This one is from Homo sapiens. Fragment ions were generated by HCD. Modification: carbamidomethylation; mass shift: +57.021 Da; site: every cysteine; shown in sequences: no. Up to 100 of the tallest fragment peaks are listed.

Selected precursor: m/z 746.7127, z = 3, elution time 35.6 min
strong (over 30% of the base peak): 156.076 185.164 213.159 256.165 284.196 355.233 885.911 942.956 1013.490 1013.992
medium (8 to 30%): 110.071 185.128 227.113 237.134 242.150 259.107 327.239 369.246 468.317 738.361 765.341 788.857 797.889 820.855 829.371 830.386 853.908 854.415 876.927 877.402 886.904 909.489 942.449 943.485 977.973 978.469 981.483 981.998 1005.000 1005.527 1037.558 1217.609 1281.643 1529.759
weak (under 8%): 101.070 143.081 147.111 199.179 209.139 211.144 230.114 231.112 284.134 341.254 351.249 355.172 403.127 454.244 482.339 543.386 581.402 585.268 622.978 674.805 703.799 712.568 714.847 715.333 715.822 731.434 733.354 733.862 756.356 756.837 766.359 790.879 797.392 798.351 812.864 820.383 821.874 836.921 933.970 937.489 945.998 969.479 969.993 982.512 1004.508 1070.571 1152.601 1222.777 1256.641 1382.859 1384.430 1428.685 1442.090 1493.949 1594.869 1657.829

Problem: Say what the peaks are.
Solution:
185.164	a2
213.159	b2
1013.992	y18++ 13C
284.196	b3
885.911	y15++
1013.490	y18++
355.233	b4
256.165	IAA internal
156.076	y1
942.956	y16++ 13C
978.469	y17++ 13C
765.341	y13++
829.371	y14++
820.855	y14-NH3++
942.449	y16++
977.973	y17++
227.113	y2
369.246	IAAL internal
854.415	y15-CH4SO++ 13C
185.128	IA internal
468.317	b5
877.402	y15-NH3++
853.908	y15-CH4SO++
242.150	LQ internal
327.239	a4
110.071	imm H
933.970	b17-NH3++
454.244	y4
355.172	y3
143.081	AA internal
101.070	imm Q
581.402	b6
230.114	QT internal

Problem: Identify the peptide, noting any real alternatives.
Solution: VIAALLQTM[Oxidation]EDQGNQRVQAH
Confidence: secure

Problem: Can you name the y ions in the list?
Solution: y1, y2, y3, y4, y13, y14, y15, y16, y17 and y18.

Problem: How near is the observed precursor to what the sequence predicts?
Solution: The calculated m/z equals 746.7147; accordingly, the error equals -2.7 ppm.

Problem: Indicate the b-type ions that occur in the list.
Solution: b2, b3, b4, b5 and b6.

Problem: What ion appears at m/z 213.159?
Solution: The peak at m/z 213.159 belongs to b2, i.e. the first 2 residues (VI), charge 1+.